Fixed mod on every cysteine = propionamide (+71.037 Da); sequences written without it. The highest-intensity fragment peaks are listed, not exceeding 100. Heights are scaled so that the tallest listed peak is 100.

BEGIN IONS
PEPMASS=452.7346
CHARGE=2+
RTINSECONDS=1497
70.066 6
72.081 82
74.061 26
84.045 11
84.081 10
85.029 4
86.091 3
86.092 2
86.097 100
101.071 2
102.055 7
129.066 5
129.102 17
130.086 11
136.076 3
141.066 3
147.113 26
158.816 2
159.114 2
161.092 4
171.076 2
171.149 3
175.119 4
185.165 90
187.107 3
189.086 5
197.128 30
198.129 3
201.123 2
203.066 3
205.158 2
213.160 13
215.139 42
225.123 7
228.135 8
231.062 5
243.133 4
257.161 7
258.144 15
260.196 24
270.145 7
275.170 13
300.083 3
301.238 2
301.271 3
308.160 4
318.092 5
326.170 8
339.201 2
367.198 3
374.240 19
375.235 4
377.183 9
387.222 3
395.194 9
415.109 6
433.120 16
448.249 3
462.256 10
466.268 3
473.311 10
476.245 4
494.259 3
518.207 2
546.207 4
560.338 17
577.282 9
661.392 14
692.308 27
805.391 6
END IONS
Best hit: VIDDSDLK
P(correct): 99%
Close rivals: nothing close
Modifications: none
Molecular formula: C38H65N9O16
Calculated mass: 903.4549 Da
Bonds covered: 6 of 7
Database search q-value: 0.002
Annotation: {"72.081": "immonium V", "84.081": "immonium K-NH3", "86.097": "immonium L/I", "129.102": "y1-H2O", "130.086": "y1-NH3", "147.113": "y1", "185.165": "a2", "203.066": "int. DS", "213.160": "b2", "231.062": "int. DD", "260.196": "y2", "300.083": "int. DDS-H2O", "318.092": "int. DDS", "433.120": "int. DDSD", "462.256": "y4", "577.282": "y5", "692.308": "y6", "805.391": "y7"}

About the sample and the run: Sample conditions: method: Q Exactive HF. Proteins were proteolysed with trypsin. Ions fragmented via HCD.